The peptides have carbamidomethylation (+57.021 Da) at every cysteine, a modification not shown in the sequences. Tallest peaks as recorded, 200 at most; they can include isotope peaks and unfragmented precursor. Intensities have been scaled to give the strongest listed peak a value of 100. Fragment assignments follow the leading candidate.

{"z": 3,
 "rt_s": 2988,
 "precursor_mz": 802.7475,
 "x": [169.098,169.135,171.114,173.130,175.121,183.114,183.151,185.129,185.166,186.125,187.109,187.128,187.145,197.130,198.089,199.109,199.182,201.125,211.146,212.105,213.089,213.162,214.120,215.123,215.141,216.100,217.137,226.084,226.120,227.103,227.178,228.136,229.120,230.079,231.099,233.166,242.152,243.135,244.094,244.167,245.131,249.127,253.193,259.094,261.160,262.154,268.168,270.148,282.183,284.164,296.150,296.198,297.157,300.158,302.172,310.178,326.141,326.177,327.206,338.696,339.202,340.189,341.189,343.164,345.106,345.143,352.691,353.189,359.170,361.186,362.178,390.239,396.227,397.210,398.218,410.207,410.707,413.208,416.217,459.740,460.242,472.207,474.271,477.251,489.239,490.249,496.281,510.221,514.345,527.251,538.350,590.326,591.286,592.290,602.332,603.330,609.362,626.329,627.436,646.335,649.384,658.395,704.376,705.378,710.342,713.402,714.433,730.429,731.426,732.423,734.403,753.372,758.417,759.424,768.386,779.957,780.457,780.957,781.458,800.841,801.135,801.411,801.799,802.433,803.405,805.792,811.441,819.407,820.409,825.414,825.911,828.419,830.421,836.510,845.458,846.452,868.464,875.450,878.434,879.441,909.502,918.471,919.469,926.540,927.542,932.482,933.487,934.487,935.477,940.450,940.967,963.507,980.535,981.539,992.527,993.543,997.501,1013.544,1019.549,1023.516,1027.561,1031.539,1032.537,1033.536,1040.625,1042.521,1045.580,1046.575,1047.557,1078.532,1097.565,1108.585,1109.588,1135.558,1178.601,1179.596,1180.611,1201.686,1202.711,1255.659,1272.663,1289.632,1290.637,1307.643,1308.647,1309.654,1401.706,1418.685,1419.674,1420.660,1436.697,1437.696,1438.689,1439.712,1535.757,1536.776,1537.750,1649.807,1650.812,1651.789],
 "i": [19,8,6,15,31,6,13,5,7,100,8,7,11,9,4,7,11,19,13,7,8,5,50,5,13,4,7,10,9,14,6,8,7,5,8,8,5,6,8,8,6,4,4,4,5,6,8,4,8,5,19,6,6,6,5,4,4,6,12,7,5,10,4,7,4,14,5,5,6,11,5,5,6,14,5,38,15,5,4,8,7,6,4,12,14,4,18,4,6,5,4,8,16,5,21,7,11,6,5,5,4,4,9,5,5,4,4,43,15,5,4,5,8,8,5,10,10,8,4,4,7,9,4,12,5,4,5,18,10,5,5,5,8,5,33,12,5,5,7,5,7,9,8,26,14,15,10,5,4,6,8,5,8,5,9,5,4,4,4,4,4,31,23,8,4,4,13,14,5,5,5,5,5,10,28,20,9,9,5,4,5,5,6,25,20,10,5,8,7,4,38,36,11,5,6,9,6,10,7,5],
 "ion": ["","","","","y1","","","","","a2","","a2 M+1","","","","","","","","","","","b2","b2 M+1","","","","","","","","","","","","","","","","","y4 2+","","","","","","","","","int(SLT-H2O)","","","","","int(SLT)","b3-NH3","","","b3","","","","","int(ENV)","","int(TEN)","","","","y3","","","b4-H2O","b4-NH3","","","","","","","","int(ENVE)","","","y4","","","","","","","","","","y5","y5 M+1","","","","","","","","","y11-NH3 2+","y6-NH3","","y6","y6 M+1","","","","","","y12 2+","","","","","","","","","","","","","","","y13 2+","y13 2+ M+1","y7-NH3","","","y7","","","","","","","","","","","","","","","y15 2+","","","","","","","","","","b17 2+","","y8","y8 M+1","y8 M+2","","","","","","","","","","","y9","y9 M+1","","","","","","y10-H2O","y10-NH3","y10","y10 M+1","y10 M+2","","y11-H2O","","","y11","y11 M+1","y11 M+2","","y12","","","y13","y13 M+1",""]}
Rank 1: NVISLTENVEEFWDKLQGER
How sure: secure, 99%
PTMs: none
Molecular formula: C106H164N28O36
Calculated mass: 2405.1863 Da
Precursor mass error: +14.3 ppm
Matched intensity: 39%
Bonds covered: 15 of 19
Neutral mass: 2405.221 Da

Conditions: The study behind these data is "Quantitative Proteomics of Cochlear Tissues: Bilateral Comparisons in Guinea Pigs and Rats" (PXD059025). Organisms in this study: Rattus norvegicus and Cavia porcellus. The peptides come from proteins digested with trypsin. The peptide ions were fragmented by HCD; the mass spectrometer was Q Exactive.